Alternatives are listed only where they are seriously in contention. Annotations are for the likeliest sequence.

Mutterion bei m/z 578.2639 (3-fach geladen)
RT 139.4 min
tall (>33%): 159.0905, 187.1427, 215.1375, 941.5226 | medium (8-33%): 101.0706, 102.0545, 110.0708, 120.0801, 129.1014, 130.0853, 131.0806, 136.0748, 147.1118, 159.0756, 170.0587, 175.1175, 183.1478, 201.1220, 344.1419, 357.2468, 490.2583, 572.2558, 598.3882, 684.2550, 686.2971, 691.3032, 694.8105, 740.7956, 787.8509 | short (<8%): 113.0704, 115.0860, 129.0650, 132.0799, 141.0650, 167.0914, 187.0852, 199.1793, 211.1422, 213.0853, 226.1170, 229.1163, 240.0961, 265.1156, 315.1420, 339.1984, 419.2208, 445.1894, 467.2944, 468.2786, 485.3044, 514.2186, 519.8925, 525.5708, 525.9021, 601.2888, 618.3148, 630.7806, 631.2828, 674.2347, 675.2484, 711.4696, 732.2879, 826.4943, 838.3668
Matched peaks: immonium W (159.0905); immonium H (110.0708); y1-H2O (129.1014); y6 (691.3032); immonium Q (101.0706); y1 (147.1118); y12-NH3++ (686.2971); y13++ (787.8509); immonium E (102.0545); b2 (159.0756); y12++ (694.8105); immonium F (120.0801); a2 (131.0806); y1-NH3 (130.0853); y2-NH3 (201.1220); precursor-H2O+++ (572.2558); y13+++ 13C (525.9021); y11++ 13C (631.2828); b2-H2O (141.0650); y7 (838.3668); y11++ (630.7806); y13+++ (525.5708)
Peptide candidates:
1. GTWQEVGHFPDC(cam)TAK: strong
Molecular formula: C76H109N21O24S | Share of listed intensity explained: 38% | Bonds covered: 6 of 14 | Protein match: non-specific serine/threonine protein kinase (bma-unc-22, A0A0K0JSP5) | Protein positions: 3599-3613

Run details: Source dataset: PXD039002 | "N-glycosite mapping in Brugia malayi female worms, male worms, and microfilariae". The sample is from Brugia malayi. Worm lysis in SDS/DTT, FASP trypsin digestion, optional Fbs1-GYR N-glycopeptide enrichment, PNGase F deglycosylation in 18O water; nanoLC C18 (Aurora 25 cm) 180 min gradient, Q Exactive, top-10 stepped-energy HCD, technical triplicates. Sample conditions: material: whole worms; time: adult male; treatment: PNGase F deglycosylation in 18O water; extract: total tryptic peptides (no enrichment). The proteins underwent trypsin digestion. Source instrument: Q Exactive.